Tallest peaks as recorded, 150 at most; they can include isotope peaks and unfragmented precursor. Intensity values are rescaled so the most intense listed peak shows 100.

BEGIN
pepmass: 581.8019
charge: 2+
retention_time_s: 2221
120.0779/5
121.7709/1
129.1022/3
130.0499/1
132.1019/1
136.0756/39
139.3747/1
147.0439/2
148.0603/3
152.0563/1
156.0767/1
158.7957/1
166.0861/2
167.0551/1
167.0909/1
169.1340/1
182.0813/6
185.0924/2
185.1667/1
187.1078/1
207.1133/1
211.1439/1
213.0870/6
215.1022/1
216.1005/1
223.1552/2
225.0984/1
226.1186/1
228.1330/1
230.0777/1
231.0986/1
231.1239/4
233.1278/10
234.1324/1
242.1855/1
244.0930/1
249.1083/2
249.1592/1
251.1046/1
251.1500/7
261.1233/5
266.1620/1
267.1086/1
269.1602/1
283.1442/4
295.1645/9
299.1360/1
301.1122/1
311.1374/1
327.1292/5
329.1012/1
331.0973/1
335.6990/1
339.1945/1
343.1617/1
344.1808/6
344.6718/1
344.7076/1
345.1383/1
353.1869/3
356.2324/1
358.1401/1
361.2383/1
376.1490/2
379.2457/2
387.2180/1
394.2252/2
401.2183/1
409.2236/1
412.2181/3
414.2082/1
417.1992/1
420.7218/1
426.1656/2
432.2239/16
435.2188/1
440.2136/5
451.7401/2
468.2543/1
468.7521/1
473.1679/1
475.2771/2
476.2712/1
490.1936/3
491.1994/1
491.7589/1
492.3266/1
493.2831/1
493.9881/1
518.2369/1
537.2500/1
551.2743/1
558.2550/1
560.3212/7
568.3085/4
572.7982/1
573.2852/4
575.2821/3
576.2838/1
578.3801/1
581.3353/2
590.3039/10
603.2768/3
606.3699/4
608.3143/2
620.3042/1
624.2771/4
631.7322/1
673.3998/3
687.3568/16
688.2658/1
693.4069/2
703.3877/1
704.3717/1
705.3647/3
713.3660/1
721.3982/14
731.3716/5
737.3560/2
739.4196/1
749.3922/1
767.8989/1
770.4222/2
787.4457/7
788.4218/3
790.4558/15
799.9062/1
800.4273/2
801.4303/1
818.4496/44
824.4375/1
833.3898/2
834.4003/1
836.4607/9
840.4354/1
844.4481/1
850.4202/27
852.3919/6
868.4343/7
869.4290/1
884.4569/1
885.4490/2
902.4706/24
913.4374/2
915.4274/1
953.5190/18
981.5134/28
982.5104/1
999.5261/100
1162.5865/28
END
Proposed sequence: YPDNLKHLY, 0.99
Theoretical neutral mass: 1161.5819 Da | Share of listed intensity explained: 64% | Protein match: Thyroid transcription factor 1-associated protein 26 (CCDC59, Q9P031) | Protein's organism: Homo sapiens | Order not fixed by the main ion series: none
Identified fragments:
182.0813 y1
295.1645 y2
432.2239 y3
560.3212 y4
673.3998 y5
787.4457 y6
394.2252 y6^2
902.4706 y7
451.7401 y7^2
999.5261 y8
261.1233 b2
376.1490 b3
490.1936 b4
603.2768 b5
731.3716 b6
868.4343 b7
981.5134 b8
770.4222 y6-NH3
884.4569 y7-H2O
885.4490 y7-NH3
358.1401 b3-H2O
473.1679 b4-NH3
713.3660 b6-H2O
850.4202 b7-H2O
233.1278 a2
575.2821 a5
840.4354 a7
953.5190 a8
572.7982 parent-H2O^2
573.2852 parent-NH3^2
1162.5865 parent
185.0924 internal PD-CO
213.0870 internal PD
223.1552 internal HL-CO
228.1330 internal NL
230.0777 internal DN
242.1855 internal LK
251.1500 internal HL
266.1620 internal KH
327.1292 internal PDN
343.1617 internal DNL
379.2457 internal LKH
440.2136 internal PDNL
492.3266 internal LKHL
568.3085 internal PDNLK
705.3647 internal PDNLKH
136.0756 immonium Y
234.1324 a2 13C
491.1994 b4 13C
576.2838 a5 13C
982.5104 b8 13C

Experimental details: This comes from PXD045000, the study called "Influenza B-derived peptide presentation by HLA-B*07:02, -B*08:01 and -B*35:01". Species of origin: Homo sapiens. Conditions of this sample: strain: C1R.B*35:01; material: B-lymphoblastoid cells; genotype: transfected with HLA-B*35:01; treatment: uninfected; extract: HLA class I peptides immunopurified with W6/32 antibody; fraction: pool 7. A protease was not used on the sample before the peptides were measured. Instrument | Q Exactive.